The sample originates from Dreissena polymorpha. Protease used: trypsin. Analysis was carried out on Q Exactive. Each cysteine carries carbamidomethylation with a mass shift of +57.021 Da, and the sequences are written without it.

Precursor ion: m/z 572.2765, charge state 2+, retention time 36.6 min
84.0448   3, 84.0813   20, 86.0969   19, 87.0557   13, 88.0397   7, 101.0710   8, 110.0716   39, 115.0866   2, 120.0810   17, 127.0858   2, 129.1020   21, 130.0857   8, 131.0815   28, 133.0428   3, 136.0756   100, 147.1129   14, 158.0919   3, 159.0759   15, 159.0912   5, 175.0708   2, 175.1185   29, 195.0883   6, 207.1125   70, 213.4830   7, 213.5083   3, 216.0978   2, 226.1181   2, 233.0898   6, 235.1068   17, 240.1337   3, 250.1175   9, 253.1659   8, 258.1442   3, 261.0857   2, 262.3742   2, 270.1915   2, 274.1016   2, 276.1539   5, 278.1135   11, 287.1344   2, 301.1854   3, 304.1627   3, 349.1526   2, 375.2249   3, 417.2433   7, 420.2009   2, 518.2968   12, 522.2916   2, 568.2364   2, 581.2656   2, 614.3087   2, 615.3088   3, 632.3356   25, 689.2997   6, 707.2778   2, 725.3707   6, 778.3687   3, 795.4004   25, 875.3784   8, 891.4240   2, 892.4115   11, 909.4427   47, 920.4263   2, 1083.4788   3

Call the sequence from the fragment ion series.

Precursor at m/z 572.2765 and 2+, hence neutral mass 1142.538 Da.

In the y series, reading runs from the C-terminus and begins at water plus a proton (19.018):
y1 175.1185: +156.1007 = R
y2 304.1627: +129.0442 = E
y3 417.2433: +113.0806 = L/I
y4 518.2968: +101.0535 = T
y5 632.3356: +114.0388 = N
y6 795.4004: +163.0648 = Y
y7 909.4427: +114.0423 = N
Going from the last y ion to the whole peptide (MH+): 234.10 = a gap that could be A + Y, or F + S, or H + P

b ions in order from the N-terminus, measured from a proton (1.007):
b2 235.1068: +234.0995 = a gap that could be A + Y, or F + S, or H + P
b3 349.1526: +114.0458 = N

From these steps alone: [234.0995]NYNTLER. Any L could be I.

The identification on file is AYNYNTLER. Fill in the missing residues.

AY weighs 234.100, for the gap of 234.0995.
Calculated mass 1142.536 Da; observed 1142.538 Da.

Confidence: 99%
Fragment matches: 175.1185: y1 | 304.1627: y2 | 417.2433: y3 | 518.2968: y4 | 632.3356: y5 | 795.4004: y6 | 909.4427: y7 | 235.1068: b2 | 349.1526: b3 | 158.0919: y1-NH3 | 287.1344: y2-NH3 | 615.3088: y5-NH3 | 778.3687: y6-NH3 | 891.4240: y7-H2O | 892.4115: y7-NH3 | 207.1125: a2 | 216.0978: int(NT) | 250.1175: int(YN-CO) | 278.1135: int(YN) | 84.0448: imm. E-H2O | 86.0969: imm. L/I | 87.0557: imm. N | 136.0756: imm. Y